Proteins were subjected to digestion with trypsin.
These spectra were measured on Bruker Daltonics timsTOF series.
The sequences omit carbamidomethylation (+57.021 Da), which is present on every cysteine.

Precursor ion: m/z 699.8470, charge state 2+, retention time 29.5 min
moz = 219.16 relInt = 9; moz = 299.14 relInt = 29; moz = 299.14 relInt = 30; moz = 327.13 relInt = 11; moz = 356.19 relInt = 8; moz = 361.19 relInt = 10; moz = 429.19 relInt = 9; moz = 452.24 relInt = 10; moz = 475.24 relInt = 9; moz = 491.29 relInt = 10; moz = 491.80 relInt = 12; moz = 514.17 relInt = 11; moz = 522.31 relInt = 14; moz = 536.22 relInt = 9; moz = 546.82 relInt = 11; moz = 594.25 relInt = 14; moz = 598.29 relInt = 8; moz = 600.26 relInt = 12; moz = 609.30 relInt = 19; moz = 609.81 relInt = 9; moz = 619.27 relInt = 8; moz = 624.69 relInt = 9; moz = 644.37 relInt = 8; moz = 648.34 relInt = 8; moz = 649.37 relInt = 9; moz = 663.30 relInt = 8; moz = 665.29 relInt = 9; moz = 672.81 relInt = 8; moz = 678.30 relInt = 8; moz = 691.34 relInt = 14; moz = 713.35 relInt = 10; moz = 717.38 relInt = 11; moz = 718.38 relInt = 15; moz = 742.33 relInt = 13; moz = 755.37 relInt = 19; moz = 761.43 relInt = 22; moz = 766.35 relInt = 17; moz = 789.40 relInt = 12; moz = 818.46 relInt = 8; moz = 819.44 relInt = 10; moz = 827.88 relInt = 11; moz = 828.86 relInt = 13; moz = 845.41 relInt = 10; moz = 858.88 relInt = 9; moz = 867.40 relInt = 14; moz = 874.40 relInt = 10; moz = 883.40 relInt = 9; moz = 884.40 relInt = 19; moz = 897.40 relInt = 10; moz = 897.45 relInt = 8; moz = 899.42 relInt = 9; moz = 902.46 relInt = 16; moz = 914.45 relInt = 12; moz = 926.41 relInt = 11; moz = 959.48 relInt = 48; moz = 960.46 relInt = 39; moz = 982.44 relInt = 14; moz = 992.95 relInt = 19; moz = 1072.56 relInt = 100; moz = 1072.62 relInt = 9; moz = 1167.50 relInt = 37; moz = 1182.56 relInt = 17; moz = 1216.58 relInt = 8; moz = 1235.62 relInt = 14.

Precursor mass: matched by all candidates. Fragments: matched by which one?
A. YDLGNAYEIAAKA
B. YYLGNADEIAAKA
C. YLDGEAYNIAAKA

Chosen: B (YYLGNADEIAAKA). Looking at matched b and y ions, we get 2 for A, 7 for B and 2 for C.

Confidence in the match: 0.99
Ions assigned: 717.38 (y7) | 902.46 (y9) | 959.48 (y10) | 1072.56 (y11) | 1235.62 (y12) | 327.13 (b2) | 926.41 (b8) | 609.30 (y12-H2O^2) | 609.81 (y12-NH3^2) | 594.25 (b5-NH3) | 665.29 (b6-NH3) | 299.14 (a2) | 691.34 (parent-NH3^2) | 356.19 (int. LGNA)